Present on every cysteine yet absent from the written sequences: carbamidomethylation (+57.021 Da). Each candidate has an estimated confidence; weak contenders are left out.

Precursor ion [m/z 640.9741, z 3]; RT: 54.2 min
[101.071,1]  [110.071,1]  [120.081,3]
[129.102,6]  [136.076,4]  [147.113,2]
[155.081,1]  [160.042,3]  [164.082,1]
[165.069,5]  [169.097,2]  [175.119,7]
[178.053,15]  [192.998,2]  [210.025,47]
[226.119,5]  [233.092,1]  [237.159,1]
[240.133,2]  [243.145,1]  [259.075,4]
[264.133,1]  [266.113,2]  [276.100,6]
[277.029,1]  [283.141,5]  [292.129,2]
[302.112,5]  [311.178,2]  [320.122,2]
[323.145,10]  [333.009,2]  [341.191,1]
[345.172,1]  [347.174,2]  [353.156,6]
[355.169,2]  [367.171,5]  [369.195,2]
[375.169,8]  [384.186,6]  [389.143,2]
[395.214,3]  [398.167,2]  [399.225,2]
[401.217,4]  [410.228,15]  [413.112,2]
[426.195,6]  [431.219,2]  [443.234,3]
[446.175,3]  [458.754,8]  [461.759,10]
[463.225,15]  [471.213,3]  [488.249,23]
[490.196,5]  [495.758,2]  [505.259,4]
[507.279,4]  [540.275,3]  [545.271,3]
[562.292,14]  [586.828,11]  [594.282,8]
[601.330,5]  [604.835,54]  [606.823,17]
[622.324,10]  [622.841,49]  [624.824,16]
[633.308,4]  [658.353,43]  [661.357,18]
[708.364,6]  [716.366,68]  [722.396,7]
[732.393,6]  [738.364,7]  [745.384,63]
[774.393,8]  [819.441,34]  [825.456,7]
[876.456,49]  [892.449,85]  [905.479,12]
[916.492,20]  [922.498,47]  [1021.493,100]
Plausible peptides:
  M(ox)QVDPANKEFSGISPER (prob. 0.99)
Modifications: oxidation on M1; Calculated mass: 1919.9047 Da; Explained intensity: 42%; Bond coverage: 11 of 16; Source protein: Dolichyl-diphosphooligosaccharide--protein glycosyltransferase subunit DAD1 (CHLRE_02g108400v5, A8I3Q3); Location: 71-87; Neutral mass: 1919.900 Da; Residues the ladder does not order: M1-Q2, P5-K8, P15-E16
Annotated peaks: Imm-Q 101.07, Imm-F 120.08, PA internal 169.10, y1 175.12, NK internal 243.15, b2-NH3 259.08, b2 276.10, PAN internal 283.14, FSG internal 292.13, a3 347.17, b3 375.17, y3-NH3 384.19, DPAN internal 398.17, y3 401.22, b4-CH4SO 426.20, y4 488.25, b4 490.20, PANKE internal 540.28, y5 601.33, y6 658.35, y13^2+ 716.37, y7 745.38, y8 892.45, y9 1021.49

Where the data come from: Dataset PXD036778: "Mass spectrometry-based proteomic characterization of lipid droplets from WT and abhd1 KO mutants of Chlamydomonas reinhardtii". The sample was taken from Chlamydomonas reinhardtii. Recorded for this sample: material: isolated lipid droplets; treatment: nitrogen starvation; genotype: wild type. The enzyme used for digestion was trypsin. Instrument of acquisition: Q Exactive HF.